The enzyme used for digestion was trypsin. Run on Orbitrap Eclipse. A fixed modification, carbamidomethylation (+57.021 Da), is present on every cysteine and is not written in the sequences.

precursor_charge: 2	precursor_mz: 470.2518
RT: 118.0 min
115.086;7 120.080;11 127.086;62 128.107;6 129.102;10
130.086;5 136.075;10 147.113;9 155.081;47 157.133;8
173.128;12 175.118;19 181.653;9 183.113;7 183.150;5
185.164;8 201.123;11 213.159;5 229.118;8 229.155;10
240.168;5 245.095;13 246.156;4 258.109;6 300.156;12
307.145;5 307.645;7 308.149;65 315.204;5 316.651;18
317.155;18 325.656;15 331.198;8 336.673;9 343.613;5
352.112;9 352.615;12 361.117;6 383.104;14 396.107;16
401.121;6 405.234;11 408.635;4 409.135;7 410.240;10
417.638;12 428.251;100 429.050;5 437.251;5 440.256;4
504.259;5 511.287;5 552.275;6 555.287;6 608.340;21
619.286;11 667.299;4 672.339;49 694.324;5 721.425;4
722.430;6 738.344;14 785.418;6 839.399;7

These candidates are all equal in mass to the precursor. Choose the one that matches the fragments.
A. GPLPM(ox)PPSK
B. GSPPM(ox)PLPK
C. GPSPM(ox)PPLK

A = GPLPM(ox)PPSK.

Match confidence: 99%
Fragment ions: {"a2": 127.086, "y1-H2O": 129.102, "y1-NH3": 130.086, "y1": 147.113, "b2": 155.081, "a3": 240.168, "y3": 331.198, "y6^2": 336.673, "y4-H2O": 410.240, "y4": 428.251, "y5-CH4SO": 511.287, "y6-CH4SO": 608.340, "y6": 672.339, "y7-CH4SO": 721.425, "y7": 785.418}